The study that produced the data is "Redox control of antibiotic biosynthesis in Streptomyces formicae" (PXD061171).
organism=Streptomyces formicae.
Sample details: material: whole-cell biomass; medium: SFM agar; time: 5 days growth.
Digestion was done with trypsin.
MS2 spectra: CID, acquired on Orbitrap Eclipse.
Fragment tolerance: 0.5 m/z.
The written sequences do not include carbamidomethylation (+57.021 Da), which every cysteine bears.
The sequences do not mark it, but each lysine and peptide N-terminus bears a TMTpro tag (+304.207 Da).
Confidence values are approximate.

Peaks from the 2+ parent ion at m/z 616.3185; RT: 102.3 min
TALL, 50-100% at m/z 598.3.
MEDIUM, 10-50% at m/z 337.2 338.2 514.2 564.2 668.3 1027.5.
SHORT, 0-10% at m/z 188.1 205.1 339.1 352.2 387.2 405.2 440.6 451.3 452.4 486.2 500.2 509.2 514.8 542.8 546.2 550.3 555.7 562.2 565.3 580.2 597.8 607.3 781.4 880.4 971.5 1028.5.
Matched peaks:
m/z 205.1: y(1) +W
m/z 564.2: y(4) +PDF
m/z 668.3: b(3) +YSL
m/z 880.4: b(5) +PD
m/z 1027.5: b(6) +F
m/z 607.3: p-H2O^2
m/z 565.3: y(4) M+1
m/z 1028.5: b(6) M+1
Top candidate: YSLPDFW 0.99
Calculated mass: 1230.6246 Da
Precursor error: -1.7 ppm
Backbone bonds with an ion: 3 of 6
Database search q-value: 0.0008
Precursor neutral mass: 1230.622 Da
Stretches of unproven order: Y1-L3, P4-D5